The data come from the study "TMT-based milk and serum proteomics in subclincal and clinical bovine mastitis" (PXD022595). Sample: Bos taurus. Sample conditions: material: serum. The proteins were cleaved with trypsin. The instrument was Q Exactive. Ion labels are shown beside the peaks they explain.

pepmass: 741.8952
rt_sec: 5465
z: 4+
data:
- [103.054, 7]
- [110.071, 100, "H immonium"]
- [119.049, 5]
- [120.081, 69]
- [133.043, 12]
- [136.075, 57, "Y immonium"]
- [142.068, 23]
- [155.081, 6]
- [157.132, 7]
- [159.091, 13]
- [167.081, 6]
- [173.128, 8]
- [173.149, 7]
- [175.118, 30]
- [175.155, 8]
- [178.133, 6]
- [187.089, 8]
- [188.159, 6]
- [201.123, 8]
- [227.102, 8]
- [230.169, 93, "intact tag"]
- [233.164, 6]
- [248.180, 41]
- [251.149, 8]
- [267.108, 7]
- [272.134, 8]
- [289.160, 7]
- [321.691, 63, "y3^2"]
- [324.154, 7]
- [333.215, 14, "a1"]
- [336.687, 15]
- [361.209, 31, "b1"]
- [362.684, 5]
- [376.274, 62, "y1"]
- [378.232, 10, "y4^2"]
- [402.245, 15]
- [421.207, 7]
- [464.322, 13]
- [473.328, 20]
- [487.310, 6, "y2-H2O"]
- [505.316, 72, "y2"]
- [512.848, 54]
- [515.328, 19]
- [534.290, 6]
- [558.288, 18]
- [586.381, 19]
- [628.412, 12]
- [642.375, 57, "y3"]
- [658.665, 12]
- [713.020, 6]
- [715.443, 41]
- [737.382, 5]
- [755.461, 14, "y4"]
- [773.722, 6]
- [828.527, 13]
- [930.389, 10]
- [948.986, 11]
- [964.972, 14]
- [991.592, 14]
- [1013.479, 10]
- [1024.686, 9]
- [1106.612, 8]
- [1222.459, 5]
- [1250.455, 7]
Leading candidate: (+229.16)-MP(+15.99)CTEDYLSLILNRLCVLHEK(+229.16) (about even); alternatively (+229.16)-M(+15.99)PCTEDYLSLILNRLCVLHEK(+229.16) (less likely)
These differ only in where the modification sits.
Measured neutral mass: 2963.552 Da